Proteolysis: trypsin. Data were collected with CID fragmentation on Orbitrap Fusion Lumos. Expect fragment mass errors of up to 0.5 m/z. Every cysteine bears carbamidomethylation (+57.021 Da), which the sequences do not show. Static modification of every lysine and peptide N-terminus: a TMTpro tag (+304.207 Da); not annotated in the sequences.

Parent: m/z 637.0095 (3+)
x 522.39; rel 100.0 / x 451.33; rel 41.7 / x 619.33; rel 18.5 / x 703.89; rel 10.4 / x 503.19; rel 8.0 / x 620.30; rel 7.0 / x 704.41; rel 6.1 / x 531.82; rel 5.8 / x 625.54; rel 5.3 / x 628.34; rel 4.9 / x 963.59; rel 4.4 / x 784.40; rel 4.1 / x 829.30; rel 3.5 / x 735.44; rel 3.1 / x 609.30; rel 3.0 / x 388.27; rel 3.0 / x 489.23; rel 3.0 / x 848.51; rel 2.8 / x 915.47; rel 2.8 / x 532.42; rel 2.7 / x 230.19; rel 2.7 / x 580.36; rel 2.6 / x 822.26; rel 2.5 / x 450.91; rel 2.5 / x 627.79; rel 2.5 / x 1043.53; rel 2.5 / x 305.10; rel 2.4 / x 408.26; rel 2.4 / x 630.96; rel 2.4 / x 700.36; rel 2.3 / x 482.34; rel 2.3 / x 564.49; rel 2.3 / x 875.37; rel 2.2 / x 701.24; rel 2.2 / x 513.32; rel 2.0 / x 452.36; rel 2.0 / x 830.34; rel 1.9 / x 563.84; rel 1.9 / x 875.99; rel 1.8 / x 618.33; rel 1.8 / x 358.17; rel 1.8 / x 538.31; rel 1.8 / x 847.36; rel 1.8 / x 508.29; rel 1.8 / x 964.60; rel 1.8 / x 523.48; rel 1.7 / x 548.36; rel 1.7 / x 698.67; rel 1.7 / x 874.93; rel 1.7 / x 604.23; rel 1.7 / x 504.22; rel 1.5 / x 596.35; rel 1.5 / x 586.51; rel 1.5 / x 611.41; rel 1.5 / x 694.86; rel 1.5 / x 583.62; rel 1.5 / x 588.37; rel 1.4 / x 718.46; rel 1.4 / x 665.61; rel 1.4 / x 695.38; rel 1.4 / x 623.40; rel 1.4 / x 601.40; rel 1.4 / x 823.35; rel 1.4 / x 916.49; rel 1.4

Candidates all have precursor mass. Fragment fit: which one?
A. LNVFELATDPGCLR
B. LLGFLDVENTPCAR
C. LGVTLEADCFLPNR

Answer B: LLGFLDVENTPCAR.

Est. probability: 99%
Identified fragments: 503.19 [y4]; 504.22 [y4 M+1]; 522.39 [y9-H2O 2+]; 700.36 [y6-H2O]; 703.89 [b10 2+]; 735.44 [b4]; 829.30 [y7-H2O]; 830.34 [y7-H2O M+1]; 847.36 [y7]; 848.51 [b5]; 963.59 [b6]; 964.60 [b6 M+1]